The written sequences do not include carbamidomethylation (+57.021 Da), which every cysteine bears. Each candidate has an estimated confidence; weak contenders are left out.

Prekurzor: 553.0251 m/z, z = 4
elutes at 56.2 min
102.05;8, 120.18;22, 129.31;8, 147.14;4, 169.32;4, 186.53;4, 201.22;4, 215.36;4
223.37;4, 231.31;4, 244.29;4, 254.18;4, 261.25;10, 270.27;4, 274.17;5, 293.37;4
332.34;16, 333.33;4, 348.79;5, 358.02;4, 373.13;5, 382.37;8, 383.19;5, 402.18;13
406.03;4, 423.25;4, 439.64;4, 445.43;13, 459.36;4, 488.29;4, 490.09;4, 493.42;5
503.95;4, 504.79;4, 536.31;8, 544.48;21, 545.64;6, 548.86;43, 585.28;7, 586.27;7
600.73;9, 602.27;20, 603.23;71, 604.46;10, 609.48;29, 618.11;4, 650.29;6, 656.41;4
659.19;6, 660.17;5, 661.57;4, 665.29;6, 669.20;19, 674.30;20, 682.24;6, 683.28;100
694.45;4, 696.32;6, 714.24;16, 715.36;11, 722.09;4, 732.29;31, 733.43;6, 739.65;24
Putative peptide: KEDDKLTEEEFIEGTLANK
Assignment confidence: confident
PTMs: none | Precursor mass error: -3.8 ppm | Intensity explained: 53% | Source protein: Recoverin (Rcvrn, P34057) | Protein positions: 162-180 | Precursor neutral mass: 2208.071 Da
Assigned peaks: 147.14 (y1), 261.25 (y2), 332.34 (y3), 445.43 (y4), 603.23 (y6), 732.29 (y7), 373.13 (b3), 488.29 (b4), 609.48 (b10++), 683.28 (b11++), 739.65 (b12++), 548.86 (precursor-H2O++++), 120.18 (imm F), 733.43 (y7 isotope)

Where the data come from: organism=Mus musculus. Conditions of this sample: material: retina; genotype: RhoP23H/WT heterozygous; health: retinitis pigmentosa model (autosomal dominant). The peptides result from digestion with trypsin. For these measurements the instrument was Orbitrap Fusion Lumos and fragmentation was done by HCD. Fragment tolerance: 0.5 m/z.